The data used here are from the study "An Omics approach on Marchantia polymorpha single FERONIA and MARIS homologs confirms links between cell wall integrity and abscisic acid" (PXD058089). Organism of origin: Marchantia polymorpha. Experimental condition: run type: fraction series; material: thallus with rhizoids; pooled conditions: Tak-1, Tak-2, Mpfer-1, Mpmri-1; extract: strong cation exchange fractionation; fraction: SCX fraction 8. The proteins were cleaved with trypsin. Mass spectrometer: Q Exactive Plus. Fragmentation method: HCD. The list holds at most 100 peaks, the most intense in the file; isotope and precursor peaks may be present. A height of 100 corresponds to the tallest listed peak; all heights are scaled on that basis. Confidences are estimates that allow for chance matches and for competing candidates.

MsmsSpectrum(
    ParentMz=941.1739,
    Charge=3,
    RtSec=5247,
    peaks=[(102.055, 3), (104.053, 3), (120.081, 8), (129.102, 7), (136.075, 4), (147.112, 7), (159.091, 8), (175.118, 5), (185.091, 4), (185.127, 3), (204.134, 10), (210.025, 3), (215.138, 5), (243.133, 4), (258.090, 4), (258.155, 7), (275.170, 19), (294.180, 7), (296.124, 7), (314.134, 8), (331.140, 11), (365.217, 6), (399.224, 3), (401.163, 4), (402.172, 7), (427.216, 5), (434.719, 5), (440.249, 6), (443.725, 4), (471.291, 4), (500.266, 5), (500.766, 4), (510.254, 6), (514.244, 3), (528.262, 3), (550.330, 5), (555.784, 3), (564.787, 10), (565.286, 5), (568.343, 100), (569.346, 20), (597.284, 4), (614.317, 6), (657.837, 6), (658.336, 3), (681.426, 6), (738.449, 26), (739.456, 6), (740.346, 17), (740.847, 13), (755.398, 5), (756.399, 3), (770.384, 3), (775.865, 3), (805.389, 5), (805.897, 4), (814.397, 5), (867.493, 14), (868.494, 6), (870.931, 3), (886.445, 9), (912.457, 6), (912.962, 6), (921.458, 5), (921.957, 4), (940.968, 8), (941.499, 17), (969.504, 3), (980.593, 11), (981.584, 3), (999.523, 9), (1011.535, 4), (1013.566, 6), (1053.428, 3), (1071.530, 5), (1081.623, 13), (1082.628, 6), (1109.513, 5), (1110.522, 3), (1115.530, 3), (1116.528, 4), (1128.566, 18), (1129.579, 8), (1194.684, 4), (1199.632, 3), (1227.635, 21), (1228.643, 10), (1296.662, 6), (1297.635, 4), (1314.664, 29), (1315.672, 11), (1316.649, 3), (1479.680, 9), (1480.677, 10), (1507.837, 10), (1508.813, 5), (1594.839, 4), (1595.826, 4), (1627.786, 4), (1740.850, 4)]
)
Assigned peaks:
- imm E, 102.055
- imm M, 104.053
- y_1-H2O, 129.102
- y_1, 147.112
- int(SP), 185.091
- y_2, 204.134
- int(IT), 215.138
- int(LE), 243.133
- b_2, 258.155
- y_3, 275.170
- int(PPV), 294.180
- int(PSE-H2O), 296.124
- int(PSE), 314.134
- int(GLPP), 365.217
- int(SPSE), 401.163
- int(PSEI), 427.216
- b_8-H2O++, 434.719
- b_8++, 443.725
- y_5, 471.291
- b_9++, 500.266
- b_9++ iso1, 500.766
- int(PSEIT), 528.262
- b_10-H2O++, 555.784
- b_10++, 564.787
- b_10++ iso1, 565.286
- y_6, 568.343
- y_6 iso1, 569.346
- b_11++, 614.317
- b_12++, 657.837
- b_12++ iso1, 658.336
- y_7, 681.426
- y_8, 738.449
- y_8 iso1, 739.456
- b_7, 755.398
- b_7 iso1, 756.399
- b_15-H2O++, 805.389
- b_15-H2O++ iso1, 805.897
- b_15++, 814.397
- y_9, 867.493
- y_9 iso1, 868.494
- b_16++, 870.931
- b_8, 886.445
- b_17-H2O++, 912.457
- b_17-H2O++ iso1, 912.962
- b_17++, 921.458
- b_17++ iso1, 921.957
- b_9, 999.523
- y_11, 1081.623
- y_11 iso1, 1082.628
- b_10, 1128.566
- y_12, 1194.684
- a_11, 1199.632
- b_11, 1227.635
- b_11 iso1, 1228.643
- b_12-H2O, 1296.662
- b_12-NH3, 1297.635
- b_12, 1314.664
- b_12 iso1, 1315.672
- y_15, 1507.837
- y_16, 1594.839
- b_15, 1627.786
- b_16, 1740.850
Top hit: RTPPTTTMLEVSPSEITLEGLPPVAGK (confidence 0.99)
Molecular formula: C124H209N31O41S
Mass error: +2.0 ppm
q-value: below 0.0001
Neutral mass: 2820.500 Da